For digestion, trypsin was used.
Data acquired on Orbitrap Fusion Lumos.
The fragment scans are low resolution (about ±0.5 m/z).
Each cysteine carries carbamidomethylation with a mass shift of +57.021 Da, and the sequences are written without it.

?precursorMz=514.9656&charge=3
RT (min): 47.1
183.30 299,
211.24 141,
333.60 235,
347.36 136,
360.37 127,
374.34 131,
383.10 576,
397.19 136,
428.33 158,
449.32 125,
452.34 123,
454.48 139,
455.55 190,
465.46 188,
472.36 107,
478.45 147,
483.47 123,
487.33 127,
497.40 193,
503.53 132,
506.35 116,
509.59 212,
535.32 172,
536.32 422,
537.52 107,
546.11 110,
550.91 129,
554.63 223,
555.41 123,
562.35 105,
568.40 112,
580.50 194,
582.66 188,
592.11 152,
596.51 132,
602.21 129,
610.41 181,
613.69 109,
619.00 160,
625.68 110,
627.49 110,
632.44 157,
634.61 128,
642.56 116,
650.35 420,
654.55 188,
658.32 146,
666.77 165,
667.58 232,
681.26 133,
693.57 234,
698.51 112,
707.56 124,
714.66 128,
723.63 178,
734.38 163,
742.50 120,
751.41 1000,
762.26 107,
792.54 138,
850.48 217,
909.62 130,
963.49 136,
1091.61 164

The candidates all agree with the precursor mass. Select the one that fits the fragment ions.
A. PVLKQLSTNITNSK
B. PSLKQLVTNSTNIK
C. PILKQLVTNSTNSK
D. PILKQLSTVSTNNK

Answer: C
How many b and y ions does each candidate match? 4 for A, 7 for B, 19 for C and 13 for D.

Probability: 99%
Assigned peaks:
y7	751.41
y5	536.32
y6	650.35
b6	693.57
y8	850.48
b5	580.50
y11²⁺	610.41
y13²⁺	723.63
y10	1091.61
y7-NH3	734.38
b2	211.24
b7	792.54
b6²⁺	347.36
y9	963.49
y4	449.32
b4	452.34